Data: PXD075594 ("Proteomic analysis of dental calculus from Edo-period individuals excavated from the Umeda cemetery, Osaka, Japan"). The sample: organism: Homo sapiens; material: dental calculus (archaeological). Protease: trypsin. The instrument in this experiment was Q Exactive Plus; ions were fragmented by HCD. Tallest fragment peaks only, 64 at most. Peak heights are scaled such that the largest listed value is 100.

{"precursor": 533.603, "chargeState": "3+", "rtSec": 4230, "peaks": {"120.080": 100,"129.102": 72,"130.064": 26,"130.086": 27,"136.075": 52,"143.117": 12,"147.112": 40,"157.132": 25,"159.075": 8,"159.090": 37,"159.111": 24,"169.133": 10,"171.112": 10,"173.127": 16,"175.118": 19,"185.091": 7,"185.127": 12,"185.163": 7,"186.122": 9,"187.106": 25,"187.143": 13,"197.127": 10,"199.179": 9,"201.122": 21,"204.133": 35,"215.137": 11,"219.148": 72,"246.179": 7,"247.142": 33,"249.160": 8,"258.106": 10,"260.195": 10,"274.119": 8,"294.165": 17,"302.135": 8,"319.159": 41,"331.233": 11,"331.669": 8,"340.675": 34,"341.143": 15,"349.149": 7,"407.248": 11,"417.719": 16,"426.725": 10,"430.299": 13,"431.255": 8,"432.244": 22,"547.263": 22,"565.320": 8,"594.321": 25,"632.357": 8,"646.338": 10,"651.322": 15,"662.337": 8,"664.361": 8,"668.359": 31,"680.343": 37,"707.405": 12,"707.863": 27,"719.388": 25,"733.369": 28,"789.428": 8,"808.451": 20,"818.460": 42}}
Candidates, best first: {"RHIGTDWSVDIDGK": "confident"}
Mods: none
Calculated mass: 1597.7849 Da
Intensity explained: 37%
Cleavages seen: 11 of 13
Peak identities:
mz,ion
129.102,y1-H2O
130.086,y1-NH3
147.112,y1
159.090,immonium W
186.122,y2-H2O
187.106,y2-NH3
204.133,y2
294.165,b2
302.135,y3-NH3
319.159,y3
331.669,b6-H2O²⁺
340.675,b6²⁺
407.248,b3
432.244,y4
547.263,y5
565.320,b5
646.338,y6
662.337,b6-H2O
680.343,b6
733.369,y7